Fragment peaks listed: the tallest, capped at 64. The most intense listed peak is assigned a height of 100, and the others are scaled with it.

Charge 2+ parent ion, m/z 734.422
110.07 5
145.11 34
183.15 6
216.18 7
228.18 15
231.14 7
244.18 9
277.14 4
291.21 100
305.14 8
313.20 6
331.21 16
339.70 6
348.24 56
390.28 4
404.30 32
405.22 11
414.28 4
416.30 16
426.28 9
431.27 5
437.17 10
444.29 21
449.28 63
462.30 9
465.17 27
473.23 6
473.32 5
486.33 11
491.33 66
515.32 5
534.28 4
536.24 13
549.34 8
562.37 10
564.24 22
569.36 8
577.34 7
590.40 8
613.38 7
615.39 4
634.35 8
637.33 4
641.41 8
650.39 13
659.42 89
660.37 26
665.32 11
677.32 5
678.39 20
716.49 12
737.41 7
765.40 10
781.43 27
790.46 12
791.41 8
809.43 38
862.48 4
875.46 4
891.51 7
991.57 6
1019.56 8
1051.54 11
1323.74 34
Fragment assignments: 145.11 is whole tag, 291.21 is y1, 331.21 is y2-NH3, 348.24 is y2, 405.22 is b4^2, 431.27 is y3-H2O, 449.28 is y3, 549.34 is a2, 562.37 is y4, 577.34 is b2, 641.41 is y5-H2O, 650.39 is a3, 659.42 is y5, 660.37 is b3-H2O, 678.39 is b3, 781.43 is a4, 790.46 is y6, 809.43 is b4, 891.51 is y7, 991.57 is a6, 1019.56 is b6, 1051.54 is y8
Peptide call: (+144.10)-K(+144.10)C(+57.02)TMPLTGK(+144.10) (confident)
Mods: an iTRAQ 4-plex tag on the N-terminus, an iTRAQ 4-plex tag on K1, carbamidomethylation on C2 and an iTRAQ 4-plex tag on K9 | Elemental formula: C55[13C]9H114N15[15N]3O16S2 | Monoisotopic mass: 1466.8315 Da | Intensity explained: 55% | Bond coverage: 8 of 8 | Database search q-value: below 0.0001 | Precursor neutral mass: 1466.829 Da

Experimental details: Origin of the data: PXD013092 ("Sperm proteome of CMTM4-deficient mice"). The specimen is from Mus musculus. Sample details: material: sperm; itraq mix: Cmtm4 knockout and wild type. Digestion was done with trypsin. Run on Q Exactive.